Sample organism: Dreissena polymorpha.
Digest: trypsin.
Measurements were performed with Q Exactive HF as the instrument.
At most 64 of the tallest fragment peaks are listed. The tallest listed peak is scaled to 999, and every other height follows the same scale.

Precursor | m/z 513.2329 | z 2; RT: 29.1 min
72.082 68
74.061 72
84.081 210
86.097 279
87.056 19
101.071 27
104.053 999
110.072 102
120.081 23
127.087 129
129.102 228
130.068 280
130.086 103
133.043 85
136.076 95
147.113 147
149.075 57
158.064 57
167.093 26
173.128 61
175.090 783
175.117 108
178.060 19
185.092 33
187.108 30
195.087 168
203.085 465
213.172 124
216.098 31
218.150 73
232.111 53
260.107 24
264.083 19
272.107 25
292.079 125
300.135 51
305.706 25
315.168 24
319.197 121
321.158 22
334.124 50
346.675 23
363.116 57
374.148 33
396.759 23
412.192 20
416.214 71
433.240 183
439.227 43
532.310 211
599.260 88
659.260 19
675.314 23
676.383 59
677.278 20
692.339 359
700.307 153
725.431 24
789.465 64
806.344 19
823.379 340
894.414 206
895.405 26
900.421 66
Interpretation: MAMC[+57.0215]VNTAK [0.99]
Mods: carbamidomethylation on C4
Elemental formula: C40H72N12O13S3
Calculated mass: 1024.4504 Da
Cleavages seen: 8 of 8
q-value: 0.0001
Protein match: Glyoxylate reductase/hydroxypyruvate reductase (DPMN_168423, A0A9D4F1R7)
Assigned peaks:
72.082 68 imm. V
74.061 72 imm. T
84.081 210 imm. K-NH3
86.097 279 ?
87.056 19 imm. N
101.071 27 ?
104.053 999 imm. M
110.072 102 ?
120.081 23 ?
127.087 129 ?
129.102 228 y1-H2O
130.068 280 ?
130.086 103 y1-NH3
133.043 85 imm. C(cam)
136.076 95 ?
147.113 147 y1
149.075 57 ?
158.064 57 ?
167.093 26 ?
173.128 61 ?
175.090 783 a2
175.117 108 ?
178.060 19 ?
185.092 33 ?
187.108 30 ?
195.087 168 ?
203.085 465 b2
213.172 124 ?
216.098 31 internal NT
218.150 73 y2
232.111 53 internal C[+57.0215]V-CO
260.107 24 internal C[+57.0215]V
264.083 19 internal MC[+57.0215]-CO
272.107 25 ?
292.079 125 internal MC[+57.0215]
300.135 51 ?
305.706 25 ?
315.168 24 internal VNT
319.197 121 y3
321.158 22 ?
334.124 50 b3
346.675 23 y6++
363.116 57 internal AMC[+57.0215]
374.148 33 internal C[+57.0215]VN
396.759 23 ?
412.192 20 y7++
416.214 71 y4-NH3
433.240 183 y4
439.227 43 ?
532.310 211 y5
599.260 88 ?
659.260 19 ?
675.314 23 y6-NH3
676.383 59 ?
677.278 20 ?
692.339 359 y6
700.307 153 ?
725.431 24 ?
789.465 64 ?
806.344 19 y7-NH3
823.379 340 y7
894.414 206 y8
895.405 26 ?
900.421 66 ?